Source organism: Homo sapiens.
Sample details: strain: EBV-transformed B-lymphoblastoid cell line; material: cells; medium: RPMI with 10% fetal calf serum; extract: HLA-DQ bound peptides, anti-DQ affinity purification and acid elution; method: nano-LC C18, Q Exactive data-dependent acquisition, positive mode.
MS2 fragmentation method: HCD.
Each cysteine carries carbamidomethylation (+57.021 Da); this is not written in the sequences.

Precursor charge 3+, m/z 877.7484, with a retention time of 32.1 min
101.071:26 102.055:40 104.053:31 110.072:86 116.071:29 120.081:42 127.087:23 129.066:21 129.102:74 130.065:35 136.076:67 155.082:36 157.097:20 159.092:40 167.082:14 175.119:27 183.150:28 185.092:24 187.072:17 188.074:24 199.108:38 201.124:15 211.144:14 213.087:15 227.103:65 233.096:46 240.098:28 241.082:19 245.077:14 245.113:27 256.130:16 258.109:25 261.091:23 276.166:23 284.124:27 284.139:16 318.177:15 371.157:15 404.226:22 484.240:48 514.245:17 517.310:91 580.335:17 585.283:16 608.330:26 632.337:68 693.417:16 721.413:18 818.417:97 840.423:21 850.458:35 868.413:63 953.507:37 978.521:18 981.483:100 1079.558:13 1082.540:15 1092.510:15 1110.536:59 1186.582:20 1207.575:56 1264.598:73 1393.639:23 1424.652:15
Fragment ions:
mz,ion
818.42,y6+
517.31,y4+
1264.60,y10+
632.34,y5+
136.08,Imm-Y
227.10,internal-EP
868.41,b7+
1110.54,b9+
1207.58,y9+
233.10,a2+
159.09,Imm-W
102.06,Imm-E
199.11,internal-EP-CO
155.08,internal-GP
104.05,Imm-M
240.10,internal-EQ-H2O
175.12,y1+
284.12,internal-EGP
101.07,Imm-Q
608.33,internal-PRAPW
258.11,internal-EQ
276.17,y2+
261.09,b2+
1393.64,y11+
127.09,internal-GP-CO
404.23,y3+
840.42,a7+
721.41,internal-PRAPWI
514.25,b4+
187.07,internal-EG
585.28,b5+
284.14,b5-H2O++
1424.65,b12+
1082.54,a9+
Top hit: MEPRAPWIEQEGPEYWDLQTR, 99%
Modifications: none
Monoisotopic mass: 2630.2224 Da
Matched intensity: 60%
Bonds covered: 14 of 20
Neutral mass: 2630.223 Da